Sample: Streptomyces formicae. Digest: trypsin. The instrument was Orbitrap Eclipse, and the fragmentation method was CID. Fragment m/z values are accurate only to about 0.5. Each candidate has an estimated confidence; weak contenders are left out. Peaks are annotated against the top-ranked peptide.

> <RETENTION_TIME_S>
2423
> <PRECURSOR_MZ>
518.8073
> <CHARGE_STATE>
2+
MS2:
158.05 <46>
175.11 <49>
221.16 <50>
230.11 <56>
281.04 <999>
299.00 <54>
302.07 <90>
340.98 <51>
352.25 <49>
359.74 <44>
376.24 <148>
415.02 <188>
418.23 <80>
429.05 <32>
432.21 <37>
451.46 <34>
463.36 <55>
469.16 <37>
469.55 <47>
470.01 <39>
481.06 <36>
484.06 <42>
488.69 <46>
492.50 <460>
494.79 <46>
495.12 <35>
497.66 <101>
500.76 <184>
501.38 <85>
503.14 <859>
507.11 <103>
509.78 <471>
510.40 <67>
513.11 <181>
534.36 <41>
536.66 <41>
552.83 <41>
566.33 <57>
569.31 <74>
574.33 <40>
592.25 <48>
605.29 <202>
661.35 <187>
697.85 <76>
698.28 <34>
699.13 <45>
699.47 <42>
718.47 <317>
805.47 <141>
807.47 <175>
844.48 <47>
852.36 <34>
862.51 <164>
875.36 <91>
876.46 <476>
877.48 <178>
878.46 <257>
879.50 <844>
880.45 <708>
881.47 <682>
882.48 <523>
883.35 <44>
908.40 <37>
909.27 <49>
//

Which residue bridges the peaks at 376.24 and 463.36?
The difference is 87.12, which corresponds to serine (S), residue mass 87.03.

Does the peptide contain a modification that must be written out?
Yes, a TMTpro tag on the N-terminus.

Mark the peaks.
{"y1": 175.11, "y4": 432.21, "y5": 503.14, "y6": 574.33, "y7": 661.35, "b1": 376.24, "b2": 463.36, "b3": 534.36, "b4": 605.29, "b5": 718.47, "b6": 805.47, "b7": 862.51, "y1-NH3": 158.05, "y3-NH3": 302.07, "b7-H2O": 844.48, "prec-H2O++": 509.78}

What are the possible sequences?
[+304.2071]-ASAALSGR
ID confidence: 99%